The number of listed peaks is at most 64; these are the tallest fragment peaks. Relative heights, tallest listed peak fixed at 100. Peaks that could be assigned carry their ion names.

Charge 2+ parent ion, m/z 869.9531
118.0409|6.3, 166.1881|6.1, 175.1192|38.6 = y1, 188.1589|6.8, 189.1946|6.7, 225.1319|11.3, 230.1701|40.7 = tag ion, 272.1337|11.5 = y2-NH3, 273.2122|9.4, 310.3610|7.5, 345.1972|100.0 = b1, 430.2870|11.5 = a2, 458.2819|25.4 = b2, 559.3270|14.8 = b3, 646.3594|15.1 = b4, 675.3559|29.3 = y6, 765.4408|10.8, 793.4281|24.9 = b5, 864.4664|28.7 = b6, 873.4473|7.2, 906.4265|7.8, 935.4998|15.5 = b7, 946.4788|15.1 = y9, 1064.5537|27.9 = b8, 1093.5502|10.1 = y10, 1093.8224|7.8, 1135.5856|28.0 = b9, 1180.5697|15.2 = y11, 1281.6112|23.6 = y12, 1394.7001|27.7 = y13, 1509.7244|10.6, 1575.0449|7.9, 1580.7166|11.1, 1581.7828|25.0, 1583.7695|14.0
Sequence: [TMT6plex]-DLTSFAAEAIAMNR
Match confidence: almost certain
PTMs: a TMT 6/10/11-plex tag on the N-terminus
Molecular formula: C72[13C]4H124N19[15N]O24S
Precursor error: -0.4 ppm
Bond coverage: 10 of 13
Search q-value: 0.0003
Taxon: Homo sapiens

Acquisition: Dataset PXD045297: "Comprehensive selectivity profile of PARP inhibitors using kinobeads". The sample was taken from Homo sapiens. The sample: material: lysate mix of HEK293, K-562, HepG2 cells and placenta; method: kinobeads pull-down, TMT labelled. The proteins had been digested by trypsin.